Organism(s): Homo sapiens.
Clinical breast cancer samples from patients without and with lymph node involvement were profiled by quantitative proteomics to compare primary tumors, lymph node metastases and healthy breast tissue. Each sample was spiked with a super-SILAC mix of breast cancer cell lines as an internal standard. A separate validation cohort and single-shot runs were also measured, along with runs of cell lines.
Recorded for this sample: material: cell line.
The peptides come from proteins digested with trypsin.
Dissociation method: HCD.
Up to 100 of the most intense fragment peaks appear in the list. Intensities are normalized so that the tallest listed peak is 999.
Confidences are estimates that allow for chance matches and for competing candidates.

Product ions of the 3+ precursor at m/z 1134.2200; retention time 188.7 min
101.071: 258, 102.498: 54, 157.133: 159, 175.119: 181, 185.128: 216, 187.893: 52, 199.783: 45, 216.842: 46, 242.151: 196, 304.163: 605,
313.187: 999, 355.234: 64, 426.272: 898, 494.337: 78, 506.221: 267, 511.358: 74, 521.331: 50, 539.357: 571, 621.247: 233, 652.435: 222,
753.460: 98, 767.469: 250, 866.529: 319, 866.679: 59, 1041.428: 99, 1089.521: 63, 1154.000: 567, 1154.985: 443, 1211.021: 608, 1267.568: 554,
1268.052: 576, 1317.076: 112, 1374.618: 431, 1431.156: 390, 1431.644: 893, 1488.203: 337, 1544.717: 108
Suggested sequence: ALQLILDVLNPETSEDENDRVVVTDDSDER as its M+1 isotope
P(correct): 0.90
PTMs: none | Theoretical neutral mass: 3398.6325 Da | Intensity explained: 72% | Bonds covered: 13 of 29 | Organism: Homo sapiens
Assigned peaks:
- 175.119: y1
- 304.163: y2
- 506.221: y4
- 621.247: y5
- 1154.000: y20^2+
- 1211.021: y21^2+
- 1267.568: y22^2+
- 1374.618: y24^2+
- 1431.156: y25^2+
- 185.128: b2
- 313.187: b3
- 426.272: b4
- 539.357: b5
- 652.435: b6
- 767.469: b7
- 866.529: b8
- 157.133: a2
- 511.358: a5
- 242.151: internal-LQ
- 355.234: internal-LQL
- 101.071: immonium Q